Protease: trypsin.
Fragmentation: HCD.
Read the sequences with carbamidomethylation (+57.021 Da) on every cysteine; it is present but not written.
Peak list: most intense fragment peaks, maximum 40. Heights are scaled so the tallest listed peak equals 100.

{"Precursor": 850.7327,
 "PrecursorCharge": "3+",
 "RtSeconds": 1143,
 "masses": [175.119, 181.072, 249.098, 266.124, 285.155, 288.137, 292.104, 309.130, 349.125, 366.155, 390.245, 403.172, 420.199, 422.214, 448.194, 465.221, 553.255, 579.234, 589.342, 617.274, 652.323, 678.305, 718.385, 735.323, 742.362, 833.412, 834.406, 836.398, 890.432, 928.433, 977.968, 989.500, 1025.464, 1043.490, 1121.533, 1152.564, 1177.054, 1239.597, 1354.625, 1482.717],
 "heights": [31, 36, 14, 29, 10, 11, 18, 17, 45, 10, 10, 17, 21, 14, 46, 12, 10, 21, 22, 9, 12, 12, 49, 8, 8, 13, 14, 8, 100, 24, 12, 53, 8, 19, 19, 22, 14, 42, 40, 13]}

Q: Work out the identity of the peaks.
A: 175.119 -> y1, 181.072 -> b1, 285.155 -> internal QGV, 288.137 -> internal GVM, 292.104 -> b2-17, 309.130 -> b2, 349.125 -> b3-17, 366.155 -> b3, 390.245 -> y3, 448.194 -> b4-17, 465.221 -> b4, 579.234 -> b5-17, 589.342 -> y5, 678.305 -> b6-17, 718.385 -> y6, 735.323 -> b7-17, 833.412 -> y7, 834.406 -> y15(2+), 890.432 -> y8, 928.433 -> y17(2+), 977.968 -> y18(2+), 989.500 -> y9, 1043.490 -> y19(2+), 1121.533 -> y21(2+), 1152.564 -> y10, 1177.054 -> y22-17(2+), 1239.597 -> y11, 1354.625 -> y12, 1482.717 -> y13

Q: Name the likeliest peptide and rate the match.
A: (carb)-HQGVMVGMGQKDSYVGDEAQSKR (prob. 99%)

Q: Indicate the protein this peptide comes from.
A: Actin, cytoplasmic 2 (ACTG1, P63261), residues 40 to 62; the same sequence is also encoded elsewhere (other genes: 5).

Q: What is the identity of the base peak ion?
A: m/z 890.432 is assigned as y8, that is, the last 8 residues (GDEAQSKR), charge 1+.

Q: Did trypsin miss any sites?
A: Yes, 2; the enzyme did not cut after K11 and K22.